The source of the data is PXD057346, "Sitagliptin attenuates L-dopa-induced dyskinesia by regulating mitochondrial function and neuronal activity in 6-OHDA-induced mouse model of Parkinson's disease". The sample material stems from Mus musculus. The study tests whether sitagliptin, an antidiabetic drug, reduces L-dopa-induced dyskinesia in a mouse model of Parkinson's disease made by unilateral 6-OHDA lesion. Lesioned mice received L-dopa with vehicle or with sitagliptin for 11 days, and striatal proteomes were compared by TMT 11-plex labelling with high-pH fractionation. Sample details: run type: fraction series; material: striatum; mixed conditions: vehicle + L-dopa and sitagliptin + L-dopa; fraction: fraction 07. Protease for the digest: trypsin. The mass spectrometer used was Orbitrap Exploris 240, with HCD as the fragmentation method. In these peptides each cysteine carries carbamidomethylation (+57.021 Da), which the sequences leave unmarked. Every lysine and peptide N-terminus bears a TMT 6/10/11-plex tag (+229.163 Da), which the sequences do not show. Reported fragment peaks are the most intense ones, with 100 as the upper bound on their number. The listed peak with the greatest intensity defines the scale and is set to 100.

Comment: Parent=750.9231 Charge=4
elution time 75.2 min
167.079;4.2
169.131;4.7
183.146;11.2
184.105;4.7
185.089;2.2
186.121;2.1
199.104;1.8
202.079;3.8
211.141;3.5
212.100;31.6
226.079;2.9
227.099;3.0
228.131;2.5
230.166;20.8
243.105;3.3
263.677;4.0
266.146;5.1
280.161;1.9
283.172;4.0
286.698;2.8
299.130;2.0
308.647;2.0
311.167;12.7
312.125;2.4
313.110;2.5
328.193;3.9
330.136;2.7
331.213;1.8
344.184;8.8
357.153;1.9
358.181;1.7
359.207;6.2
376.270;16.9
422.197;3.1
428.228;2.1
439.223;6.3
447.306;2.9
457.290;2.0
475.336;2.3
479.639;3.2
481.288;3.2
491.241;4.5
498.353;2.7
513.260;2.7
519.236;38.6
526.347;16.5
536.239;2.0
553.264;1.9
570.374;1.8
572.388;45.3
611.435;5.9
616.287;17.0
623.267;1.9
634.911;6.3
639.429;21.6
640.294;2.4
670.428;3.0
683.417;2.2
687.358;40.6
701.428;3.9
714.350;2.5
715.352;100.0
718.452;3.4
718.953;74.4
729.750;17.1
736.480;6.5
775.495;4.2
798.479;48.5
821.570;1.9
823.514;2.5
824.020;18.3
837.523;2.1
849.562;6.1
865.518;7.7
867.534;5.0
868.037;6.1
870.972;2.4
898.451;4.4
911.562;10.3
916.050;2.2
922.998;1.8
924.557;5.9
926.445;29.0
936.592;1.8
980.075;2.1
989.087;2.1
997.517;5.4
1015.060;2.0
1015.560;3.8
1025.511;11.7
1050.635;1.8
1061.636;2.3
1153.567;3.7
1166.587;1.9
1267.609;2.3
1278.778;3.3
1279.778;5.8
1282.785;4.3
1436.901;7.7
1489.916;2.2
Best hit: ECPVPNVQNSPIPAKLPEPVK 99%
Mods: only the fixed ones; Molecular formula: C127[13C]12H229N30[15N]3O37S; Precursor mass error: -15.1 ppm; Share of listed intensity explained: 84%; Backbone bonds with an ion: 19 of 20; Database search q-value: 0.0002; From protein: AP2-associated protein kinase 1 (Aak1, Q3UHJ0); Location: 318-338; Taxon: Mus musculus
Ion assignments: y1 at 376.270, y2 at 475.336, y3 at 572.388, y3(2+) at 286.698, y4 at 701.428, y5 at 798.479, y6 at 911.562, y7(2+) at 634.911, y8(2+) at 670.428, y9 at 1436.901, y9(2+) at 718.953, y9(3+) at 479.639, y10(2+) at 775.495, y11(2+) at 824.020, y12(2+) at 867.534, y13(2+) at 924.557, b1 at 359.207, b2 at 519.236, b3 at 616.287, b4 at 715.352, b6 at 926.445, b7 at 1025.511, b8 at 1153.567, b9 at 1267.609, y4-H2O at 683.417, y13-NH3(2+) at 916.050, y14-NH3(2+) at 980.075, a1 at 331.213, a2 at 491.241, a4 at 687.358, a6 at 898.451, a7 at 997.517, internal-SP-H2O at 167.079, internal-PI-CO at 183.146, internal-PN-CO at 184.105, internal-SP at 185.089, internal-PE-CO at 199.104, internal-NS at 202.079, internal-PI at 211.141, internal-PN at 212.100, internal-PE at 227.099, internal-VQ at 228.131, internal-QN at 243.105, internal-NSP at 299.130, internal-VPN at 311.167, internal-QNS-H2O at 312.125, internal-QNS at 330.136, internal-CPV at 357.153, internal-PNVQ at 439.223, internal-PAK at 526.347, internal-PNVQN at 553.264, internal-IPAK at 639.429, internal-PNVQNS at 640.294, internal-PIPAK at 736.480, internal-PIPAKL at 849.562, internal-PAKLPE at 865.518, intact tag at 230.166, y12(2+) iso1 at 868.037